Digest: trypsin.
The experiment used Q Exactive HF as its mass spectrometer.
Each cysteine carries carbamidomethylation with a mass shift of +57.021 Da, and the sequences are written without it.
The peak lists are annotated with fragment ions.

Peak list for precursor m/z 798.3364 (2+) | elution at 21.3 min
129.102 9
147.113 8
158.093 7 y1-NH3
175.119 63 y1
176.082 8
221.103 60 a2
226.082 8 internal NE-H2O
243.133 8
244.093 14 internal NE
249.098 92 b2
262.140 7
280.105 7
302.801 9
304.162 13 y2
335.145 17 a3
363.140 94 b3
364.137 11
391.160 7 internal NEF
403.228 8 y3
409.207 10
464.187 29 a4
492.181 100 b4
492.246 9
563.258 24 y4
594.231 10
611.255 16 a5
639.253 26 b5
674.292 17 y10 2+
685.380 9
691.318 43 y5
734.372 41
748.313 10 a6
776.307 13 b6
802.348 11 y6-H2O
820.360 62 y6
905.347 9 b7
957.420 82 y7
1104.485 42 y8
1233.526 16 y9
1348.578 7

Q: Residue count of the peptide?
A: Residue count: 12.

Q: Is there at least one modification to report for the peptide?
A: Yes: cyclisation to pyroglutamate on the N-terminus.

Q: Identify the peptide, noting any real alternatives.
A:
1. (pyro)-QHNEFHEQCVER	very high

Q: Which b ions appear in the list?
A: b2, b3, b4, b5, b6 and b7.

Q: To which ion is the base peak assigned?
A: m/z 492.181 represents b4, namely the first 4 residues (QHNE), charge 1+.